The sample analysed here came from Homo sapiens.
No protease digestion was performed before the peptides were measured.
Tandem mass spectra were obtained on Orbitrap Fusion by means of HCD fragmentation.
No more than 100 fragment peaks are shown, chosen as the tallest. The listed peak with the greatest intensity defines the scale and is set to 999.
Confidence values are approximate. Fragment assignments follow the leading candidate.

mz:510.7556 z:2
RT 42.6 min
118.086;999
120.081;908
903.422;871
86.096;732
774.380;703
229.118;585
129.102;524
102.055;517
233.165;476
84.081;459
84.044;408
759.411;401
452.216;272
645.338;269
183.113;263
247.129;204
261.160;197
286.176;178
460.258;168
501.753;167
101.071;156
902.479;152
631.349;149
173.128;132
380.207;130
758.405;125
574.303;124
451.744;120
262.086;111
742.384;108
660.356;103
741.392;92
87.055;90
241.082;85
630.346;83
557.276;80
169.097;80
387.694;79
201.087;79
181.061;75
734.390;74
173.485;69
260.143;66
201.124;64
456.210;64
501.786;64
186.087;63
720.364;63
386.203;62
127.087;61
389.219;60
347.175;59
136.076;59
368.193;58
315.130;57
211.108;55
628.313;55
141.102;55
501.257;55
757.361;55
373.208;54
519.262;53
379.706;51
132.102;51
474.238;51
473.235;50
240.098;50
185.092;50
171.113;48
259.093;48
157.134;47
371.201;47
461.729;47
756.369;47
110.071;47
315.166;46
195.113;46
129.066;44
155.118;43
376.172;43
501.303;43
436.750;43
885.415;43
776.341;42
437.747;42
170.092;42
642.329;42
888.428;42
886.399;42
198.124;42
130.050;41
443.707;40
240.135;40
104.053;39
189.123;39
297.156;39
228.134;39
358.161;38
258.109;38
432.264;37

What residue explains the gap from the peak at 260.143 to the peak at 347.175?
That is a gap of 87.032, so it matches serine (S) (residue mass 87.032).

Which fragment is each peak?
118.09 -> y1, 247.13 -> y2, 376.17 -> y3, 260.14 -> b2, 347.18 -> b3, 460.26 -> b4, 574.30 -> b5, 645.34 -> b6, 774.38 -> b7, 387.69 -> b7²⁺, 903.42 -> b8, 452.22 -> b8²⁺, 229.12 -> y2-H2O, 358.16 -> y3-H2O, 557.28 -> b5-NH3, 628.31 -> b6-NH3, 756.37 -> b7-H2O, 757.36 -> b7-NH3, 885.42 -> b8-H2O, 886.40 -> b8-NH3, 443.71 -> b8-NH3²⁺, 432.26 -> a4, 501.75 -> p-H2O²⁺, 173.13 -> int SI-CO, 183.11 -> int SI-H2O, 186.09 -> int NA, 201.09 -> int AE, 201.12 -> int SI, 228.13 -> int IN, 241.08 -> int EE-H2O, 259.09 -> int EE, 297.16 -> int SIN-H2O, 315.13 -> int NAE, 315.17 -> int SIN, 386.20 -> int SINA, 84.04 -> E-H2O immonium, 84.08 -> K-NH3 immonium, 86.10 -> L/I immonium, 87.06 -> N immonium, 102.06 -> E immonium, 104.05 -> M immonium

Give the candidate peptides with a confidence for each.
KMSINAEEV
Est. probability: 99%
Probable co-eluting peptide: FLQEKSPAV/2 at m/z 509.78, with 189.12 -> y2, 261.16 -> b2, 286.18 -> y3, 373.21 -> y4, 389.22 -> b3, 501.30 -> y5, 630.35 -> y6, 758.41 -> y7